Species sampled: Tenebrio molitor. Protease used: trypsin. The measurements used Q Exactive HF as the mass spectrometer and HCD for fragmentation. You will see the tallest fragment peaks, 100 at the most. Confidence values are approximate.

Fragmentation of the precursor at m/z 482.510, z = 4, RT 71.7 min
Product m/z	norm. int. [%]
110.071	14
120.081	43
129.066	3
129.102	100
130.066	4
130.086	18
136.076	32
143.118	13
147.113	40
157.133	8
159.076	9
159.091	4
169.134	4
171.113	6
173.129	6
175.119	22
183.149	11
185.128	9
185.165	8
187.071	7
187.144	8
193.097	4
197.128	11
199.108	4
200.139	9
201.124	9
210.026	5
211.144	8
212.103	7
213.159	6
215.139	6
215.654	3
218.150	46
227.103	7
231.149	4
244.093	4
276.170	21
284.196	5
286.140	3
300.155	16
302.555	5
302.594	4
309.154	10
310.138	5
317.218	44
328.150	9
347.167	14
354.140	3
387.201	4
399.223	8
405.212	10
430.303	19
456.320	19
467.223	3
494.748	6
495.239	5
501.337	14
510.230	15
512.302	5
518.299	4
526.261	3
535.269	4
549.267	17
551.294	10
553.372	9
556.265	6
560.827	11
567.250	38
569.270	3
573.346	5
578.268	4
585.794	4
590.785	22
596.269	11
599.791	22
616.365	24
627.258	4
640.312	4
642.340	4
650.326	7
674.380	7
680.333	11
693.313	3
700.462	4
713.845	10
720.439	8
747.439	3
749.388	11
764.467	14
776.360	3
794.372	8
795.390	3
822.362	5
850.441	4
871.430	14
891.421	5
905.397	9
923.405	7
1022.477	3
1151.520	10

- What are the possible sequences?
  FKEISEHPETIDALVAK
Estimated confidence: 0.99
Next best: -

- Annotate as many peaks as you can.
  imm H (110.071), imm F (120.081), y1-H2O (129.102), y1-NH3 (130.086), y1 (147.113), y2-H2O (200.139), y2-NH3 (201.124), y4²⁺ (215.654), y2 (218.150), b2 (276.170), int. ALV (284.196), int. IDA (300.155), int. PET-H2O (310.138), y3 (317.218), int. PET (328.150), int. SEH (354.140), b3-H2O (387.201), int. DALV (399.223), b3 (405.212), y4 (430.303), int. ISEH (467.223), y5 (501.337), b4 (518.299), b9²⁺ (549.267), y15³⁺ (551.294), b10-H2O²⁺ (590.785), b10²⁺ (599.791), y6 (616.365), b12²⁺ (713.845), b7 (871.430)
Probably co-isolated: KLTIPPNLGYGDR, 3+, precursor 481.94. Ions: y1 (175.119), y3 (347.167), b4 (456.320), y4 (510.230), b5 (553.372), y5 (567.250), y6 (680.333), b7 (764.467)